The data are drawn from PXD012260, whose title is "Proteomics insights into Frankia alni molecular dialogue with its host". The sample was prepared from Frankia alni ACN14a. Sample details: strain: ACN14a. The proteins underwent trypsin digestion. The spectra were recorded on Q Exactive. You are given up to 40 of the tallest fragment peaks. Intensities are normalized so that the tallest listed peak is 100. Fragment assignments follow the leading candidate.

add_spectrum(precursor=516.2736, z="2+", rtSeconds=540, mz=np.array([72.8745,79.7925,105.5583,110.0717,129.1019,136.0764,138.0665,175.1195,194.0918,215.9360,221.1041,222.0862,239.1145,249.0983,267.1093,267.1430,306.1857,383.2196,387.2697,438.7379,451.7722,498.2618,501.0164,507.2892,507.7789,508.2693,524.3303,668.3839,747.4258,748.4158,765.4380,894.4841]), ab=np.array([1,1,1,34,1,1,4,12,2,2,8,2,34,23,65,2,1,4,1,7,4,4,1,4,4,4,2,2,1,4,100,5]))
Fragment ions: 110.07: imm H; 175.12: y1; 239.11: a2; 249.10: b2-H2O; 267.11: b2; 306.19: y5 2+; 383.22: y7 2+; 387.27: y3; 438.74: y8-H2O 2+; 668.38: y6; 747.43: y7-H2O; 748.42: y7-NH3; 765.44: y7; 894.48: y8
Shortlist:
* HEPGHSLVR (98%)
PTMs: none; Formula: C44H70N16O13; Calculated mass: 1030.5308 Da; Matched intensity: 86%; Cleavages seen: 6 of 8; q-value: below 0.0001; Taxon: Frankia alni